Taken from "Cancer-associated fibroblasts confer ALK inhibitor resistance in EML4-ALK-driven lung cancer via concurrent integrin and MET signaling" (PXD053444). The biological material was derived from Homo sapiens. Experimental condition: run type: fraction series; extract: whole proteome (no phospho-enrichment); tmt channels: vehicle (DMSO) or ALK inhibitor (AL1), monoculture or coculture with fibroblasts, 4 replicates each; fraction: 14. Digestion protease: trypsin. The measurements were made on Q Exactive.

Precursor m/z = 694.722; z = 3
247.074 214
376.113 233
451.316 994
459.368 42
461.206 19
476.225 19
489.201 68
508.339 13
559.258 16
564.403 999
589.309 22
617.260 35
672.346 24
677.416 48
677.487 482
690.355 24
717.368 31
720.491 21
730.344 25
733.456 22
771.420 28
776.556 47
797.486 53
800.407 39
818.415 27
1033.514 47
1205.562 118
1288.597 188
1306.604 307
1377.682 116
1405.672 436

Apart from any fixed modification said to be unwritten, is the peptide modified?
Modified: yes (a TMTpro tag on K15).

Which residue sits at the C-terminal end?
K, lysine.

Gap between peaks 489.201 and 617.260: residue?
Gap 128.059: glutamine (Q), residue mass 128.059.

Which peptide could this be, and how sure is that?
MDELQLFRGDTVLLK(tmtpro) - 0.99

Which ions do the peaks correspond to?
247.07 [b2]; 376.11 [b3]; 451.32 [y1]; 461.21 [a4]; 476.23 [FRGD internal]; 489.20 [b4]; 564.40 [y2]; 617.26 [b5]; 677.49 [y3]; 730.34 [b6]; 733.46 [y10(2+)]; 776.56 [y4]; 797.49 [y11(2+)]; 1033.51 [b8]; 1205.56 [b10]; 1288.60 [b11-H2O]; 1306.60 [b11]; 1377.68 [a12]; 1405.67 [b12]

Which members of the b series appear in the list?
b2, b3, b4, b5, b6, b8, b10, b11 and b12.

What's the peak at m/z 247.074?
For m/z 247.074, the assignment is b2: the first 2 residues (MD), charge 1+.

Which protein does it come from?
Transitional endoplasmic reticulum ATPase (VCP, P55072), residues 46 to 60.

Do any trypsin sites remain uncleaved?
The chain stayed uncut after R8, which makes 1.